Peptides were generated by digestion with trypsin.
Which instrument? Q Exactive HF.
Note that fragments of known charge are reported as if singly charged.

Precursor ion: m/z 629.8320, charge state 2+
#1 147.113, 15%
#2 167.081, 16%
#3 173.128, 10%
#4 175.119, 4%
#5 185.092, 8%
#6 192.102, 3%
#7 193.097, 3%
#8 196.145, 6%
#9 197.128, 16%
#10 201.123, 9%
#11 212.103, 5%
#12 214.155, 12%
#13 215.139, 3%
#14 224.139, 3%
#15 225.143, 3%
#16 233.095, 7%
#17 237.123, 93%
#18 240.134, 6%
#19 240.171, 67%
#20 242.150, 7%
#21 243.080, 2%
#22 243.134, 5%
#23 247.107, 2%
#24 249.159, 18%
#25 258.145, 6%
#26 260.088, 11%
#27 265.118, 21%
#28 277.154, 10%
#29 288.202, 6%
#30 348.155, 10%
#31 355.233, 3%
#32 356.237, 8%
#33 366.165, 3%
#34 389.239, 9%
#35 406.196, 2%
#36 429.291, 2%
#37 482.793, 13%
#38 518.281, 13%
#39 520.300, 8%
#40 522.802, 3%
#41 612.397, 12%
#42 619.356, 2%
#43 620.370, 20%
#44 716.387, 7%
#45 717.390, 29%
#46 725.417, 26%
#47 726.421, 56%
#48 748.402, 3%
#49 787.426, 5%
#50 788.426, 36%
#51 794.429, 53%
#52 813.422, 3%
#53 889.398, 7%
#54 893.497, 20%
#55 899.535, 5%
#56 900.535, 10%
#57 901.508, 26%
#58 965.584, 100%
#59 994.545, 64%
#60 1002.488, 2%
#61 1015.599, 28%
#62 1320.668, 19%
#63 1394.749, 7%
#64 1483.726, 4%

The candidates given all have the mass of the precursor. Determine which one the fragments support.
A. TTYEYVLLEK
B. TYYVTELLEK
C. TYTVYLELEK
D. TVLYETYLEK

Option C, TYTVYLELEK. Ion matches (b and y): 4 for A, 4 for B, 8 for C and 3 for D.

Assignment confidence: 0.99
Fragment ions:
y1	147.113
a2	237.123
b2-H2O	247.107
y2-H2O	258.145
b2	265.118
b3-H2O	348.155
b3	366.165
y3	389.239
internal YLE	406.196
y4	518.281
y6	794.429
y7	893.497
y8	994.545